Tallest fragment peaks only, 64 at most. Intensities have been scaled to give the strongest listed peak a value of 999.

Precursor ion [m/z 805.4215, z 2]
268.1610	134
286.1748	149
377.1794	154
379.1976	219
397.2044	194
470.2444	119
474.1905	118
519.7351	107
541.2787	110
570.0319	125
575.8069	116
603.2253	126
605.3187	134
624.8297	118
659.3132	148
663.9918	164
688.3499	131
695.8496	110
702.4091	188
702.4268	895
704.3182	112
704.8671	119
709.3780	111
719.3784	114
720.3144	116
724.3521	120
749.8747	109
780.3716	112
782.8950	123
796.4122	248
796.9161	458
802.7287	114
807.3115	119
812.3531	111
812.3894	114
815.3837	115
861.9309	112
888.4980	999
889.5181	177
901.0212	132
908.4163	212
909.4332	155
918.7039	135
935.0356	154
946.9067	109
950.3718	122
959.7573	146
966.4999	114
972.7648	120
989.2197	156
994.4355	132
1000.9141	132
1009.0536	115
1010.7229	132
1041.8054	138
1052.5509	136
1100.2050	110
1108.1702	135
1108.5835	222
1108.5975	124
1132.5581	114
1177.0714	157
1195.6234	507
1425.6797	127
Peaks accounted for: y_3 +TMK (379.20); y_6 +PLI (702.43); y_7 +W (888.50); y_9 +GY (1108.58); y_10 +S (1195.62); b_3 +LAT (286.17); b_8 (908.42); b_3-H2O (268.16); b_4-H2O (397.20); b_7-H2O (704.32); precursor-H2O++ (796.41); precursor-NH3++ (796.92)
Top hit: LATESGYWPLITMK
Posterior probability: 0.90
Elemental formula: C75H116N16O21S
Bond coverage: 6 of 13
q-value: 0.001
Source protein: Thiamine pyrophosphate enzyme TPP-binding domain-containing protein (NEF87_002873, A0ABY6HSV5)
Residues: 129-142
Taxon: Candidatus Lokiarchaeum
Observed mass: 1608.828 Da
Residues the ladder does not order: L1-T3, G6-Y7, P9-I11, T12-K14

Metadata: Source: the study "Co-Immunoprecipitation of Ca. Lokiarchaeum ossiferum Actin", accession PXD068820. The biological material was derived from Candidatus Lokiarchaeum ossiferum. For digestion, trypsin was used. Acquired on timsTOF HT.